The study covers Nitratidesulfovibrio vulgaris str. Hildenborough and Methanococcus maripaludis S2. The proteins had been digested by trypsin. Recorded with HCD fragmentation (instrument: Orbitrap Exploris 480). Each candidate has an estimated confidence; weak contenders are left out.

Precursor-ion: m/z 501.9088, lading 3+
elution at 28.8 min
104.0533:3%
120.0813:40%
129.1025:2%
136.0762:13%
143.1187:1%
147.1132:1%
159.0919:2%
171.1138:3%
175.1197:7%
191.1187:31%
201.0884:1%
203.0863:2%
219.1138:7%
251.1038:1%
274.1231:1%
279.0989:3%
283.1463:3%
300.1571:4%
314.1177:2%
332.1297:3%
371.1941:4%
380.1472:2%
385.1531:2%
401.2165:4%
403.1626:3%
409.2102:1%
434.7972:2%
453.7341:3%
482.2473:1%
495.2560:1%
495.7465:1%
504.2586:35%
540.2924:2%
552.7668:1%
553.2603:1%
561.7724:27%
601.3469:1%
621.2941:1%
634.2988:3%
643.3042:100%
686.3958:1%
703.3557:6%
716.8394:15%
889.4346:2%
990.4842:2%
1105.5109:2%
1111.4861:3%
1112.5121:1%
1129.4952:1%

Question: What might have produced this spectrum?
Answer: AFYDTWYRPER, probability 99%

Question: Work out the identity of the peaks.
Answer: 175.1197 [y1 +R]; 401.2165 [y3 +PE]; 453.7341 [y6(2+) +WYR]; 504.2586 [y7(2+) +T]; 561.7724 [y8(2+) +D]; 643.3042 [y9(2+) +Y]; 716.8394 [y10(2+) +F]; 219.1138 [b2 +AF]; 540.2924 [y4-17]; 703.3557 [y5-17]; 889.4346 [y6-17]; 990.4842 [y7-17]; 495.2560 [y7-18(2+)]; 495.7465 [y7-17(2+)]; 1105.5109 [y8-17]; 552.7668 [y8-18(2+)]; 553.2603 [y8-17(2+)]; 634.2988 [y9-18(2+)]; 191.1187 [a2]; 251.1038 [internal-YD-28]; 279.0989 [internal-YD]; 380.1472 [internal-YDT]; 385.1531 [internal-DTW-18]; 403.1626 [internal-DTW]; 120.0813 [imm F]; 136.0762 [imm Y]; 159.0919 [imm W]

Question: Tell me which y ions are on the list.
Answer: y1, y3, y6, y7, y8, y9 and y10.

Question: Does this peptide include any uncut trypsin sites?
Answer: Missed sites: 0.

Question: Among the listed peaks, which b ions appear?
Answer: b2.

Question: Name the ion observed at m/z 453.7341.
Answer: Peak at m/z 453.7341, assigned y6(2+): the last 6 residues (WYRPER), charge 2+.